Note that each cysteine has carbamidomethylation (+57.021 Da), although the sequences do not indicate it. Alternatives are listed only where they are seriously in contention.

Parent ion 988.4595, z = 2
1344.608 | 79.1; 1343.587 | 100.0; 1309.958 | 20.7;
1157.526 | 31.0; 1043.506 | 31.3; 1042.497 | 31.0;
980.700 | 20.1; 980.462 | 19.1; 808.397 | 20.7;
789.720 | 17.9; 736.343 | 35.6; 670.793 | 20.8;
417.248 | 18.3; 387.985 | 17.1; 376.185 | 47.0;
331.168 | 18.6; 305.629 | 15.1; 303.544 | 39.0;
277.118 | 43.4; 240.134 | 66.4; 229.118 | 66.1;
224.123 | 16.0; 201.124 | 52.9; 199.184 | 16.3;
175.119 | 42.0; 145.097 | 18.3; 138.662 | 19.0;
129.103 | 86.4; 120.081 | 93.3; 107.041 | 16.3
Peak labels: 120.081 (immonium F); 175.119 (y1); 201.124 (a2); 229.118 (b2); 277.118 (int FE); 376.185 (b3); 417.248 (y3); 736.343 (y12(2+)); 808.397 (y6); 1042.497 (y8); 1043.506 (y8 iso1); 1157.526 (y9); 1343.587 (y11)
Candidates, best first:
1) DLFEKGEDSFNNYLER [near certain]
Mods: none; Precursor mass error: +4.3 ppm; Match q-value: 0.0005; Protein's organism: Anncaliia algerae

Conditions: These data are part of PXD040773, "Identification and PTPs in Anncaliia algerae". The specimen is from Anncaliia algerae. Sample details: material: purified polar tubes from germinated spores; extract: sequential extract: 2.5% SDS, then 2.5% SDS with 100 mM DTT. The sample was digested using trypsin. Run on Q Exactive HF, fragmented with HCD.